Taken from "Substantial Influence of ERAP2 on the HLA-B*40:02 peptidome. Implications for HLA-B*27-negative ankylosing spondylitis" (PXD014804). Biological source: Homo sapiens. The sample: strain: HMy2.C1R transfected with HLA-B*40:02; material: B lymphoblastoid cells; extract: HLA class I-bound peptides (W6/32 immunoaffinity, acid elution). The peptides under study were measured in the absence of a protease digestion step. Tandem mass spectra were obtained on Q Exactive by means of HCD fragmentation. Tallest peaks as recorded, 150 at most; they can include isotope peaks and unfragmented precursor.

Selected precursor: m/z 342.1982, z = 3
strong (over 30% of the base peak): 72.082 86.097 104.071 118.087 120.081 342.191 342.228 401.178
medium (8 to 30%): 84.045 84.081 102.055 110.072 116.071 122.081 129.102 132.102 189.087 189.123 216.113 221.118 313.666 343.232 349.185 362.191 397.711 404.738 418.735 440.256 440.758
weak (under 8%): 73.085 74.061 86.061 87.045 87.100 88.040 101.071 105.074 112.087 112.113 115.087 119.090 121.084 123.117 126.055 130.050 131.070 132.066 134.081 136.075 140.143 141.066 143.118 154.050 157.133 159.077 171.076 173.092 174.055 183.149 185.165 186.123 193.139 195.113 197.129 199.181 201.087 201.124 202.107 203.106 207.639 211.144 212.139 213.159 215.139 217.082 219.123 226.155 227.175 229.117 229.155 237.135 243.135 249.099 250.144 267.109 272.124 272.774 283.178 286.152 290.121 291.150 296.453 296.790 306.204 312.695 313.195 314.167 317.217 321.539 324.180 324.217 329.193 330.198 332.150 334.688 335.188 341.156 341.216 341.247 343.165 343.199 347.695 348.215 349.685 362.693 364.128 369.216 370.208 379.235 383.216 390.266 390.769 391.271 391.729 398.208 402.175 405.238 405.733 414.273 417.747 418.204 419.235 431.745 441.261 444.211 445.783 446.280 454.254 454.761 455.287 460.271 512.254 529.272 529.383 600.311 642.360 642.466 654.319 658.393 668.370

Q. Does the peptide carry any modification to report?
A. No reportable modification.

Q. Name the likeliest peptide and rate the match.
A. REDKPPLAV
Estimated confidence: 99%

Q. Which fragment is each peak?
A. immonium V (72.082), immonium V 13C (73.085), immonium E-H2O (84.045), immonium K-NH3 (84.081), immonium L/I (86.097), immonium L/I 13C (87.100), immonium D (88.040), immonium E (102.055), immonium R-NH3 (112.087), y_1 (118.087), y_1 13C (119.090), y_2 (189.123), b_2 (286.152), b_5++ (313.666), b_5++ 13C (314.167), b_6++ (362.191), b_6++ 13C (362.693), internal PPLA (379.235), b_3 (401.178), b_7++ (418.735), b_7++ 13C (419.235), b_8++ (454.254), b_4 (529.272)